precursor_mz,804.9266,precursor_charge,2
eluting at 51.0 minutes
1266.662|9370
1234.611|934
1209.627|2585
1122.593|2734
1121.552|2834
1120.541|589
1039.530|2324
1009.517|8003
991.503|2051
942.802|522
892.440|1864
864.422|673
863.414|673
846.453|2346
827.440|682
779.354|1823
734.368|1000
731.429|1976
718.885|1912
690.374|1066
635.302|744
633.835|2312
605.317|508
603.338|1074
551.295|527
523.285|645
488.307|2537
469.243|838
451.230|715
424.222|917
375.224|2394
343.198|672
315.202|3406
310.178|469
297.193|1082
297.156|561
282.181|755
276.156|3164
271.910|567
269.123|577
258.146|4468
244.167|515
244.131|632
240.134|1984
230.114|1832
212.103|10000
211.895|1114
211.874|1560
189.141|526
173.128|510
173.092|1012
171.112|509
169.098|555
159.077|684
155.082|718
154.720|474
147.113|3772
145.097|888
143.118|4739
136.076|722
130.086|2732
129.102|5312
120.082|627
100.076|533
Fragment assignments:
129.102,y1-H2O
130.086,y1-NH3
136.076,Y immonium
143.118,GI-CO internal
145.097,a2
147.113,y1
155.082,b2-H2O
159.077,TG internal
171.112,GI internal
173.092,b2
212.103,b3-H2O
230.114,b3
244.131,DK internal
258.146,y2-H2O
276.156,y2
315.202,a4
343.198,b4
375.224,y3
469.243,b6-H2O
488.307,y4
603.338,y5
605.317,y10 2+
633.835,y11 2+
690.374,y12 2+
718.885,y13 2+
731.429,y6
846.453,y7
991.503,y8-H2O
1009.517,y8
1121.552,b11
1122.593,y9
1209.627,y10
1234.611,b12
1266.662,y11
Peptide call: ATGIGSIYDKDIVEK
Confidence: 99%
Mods: none
Mass error: -1.2 ppm
Protein: CRISPR-associated Cas3 family helicase (CD630_29780, Q184G8)
Taxon: Clostridioides difficile
Residues the ladder does not order: A1-T2

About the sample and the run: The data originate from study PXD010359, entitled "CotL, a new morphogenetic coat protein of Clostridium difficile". The sample derives from Clostridioides difficile 630. Experimental condition: strain: 630; material: spores; extract: total spore proteins, urea 8 M. The digestion used trypsin. Instrument: Q Exactive HF; fragmentation: HCD.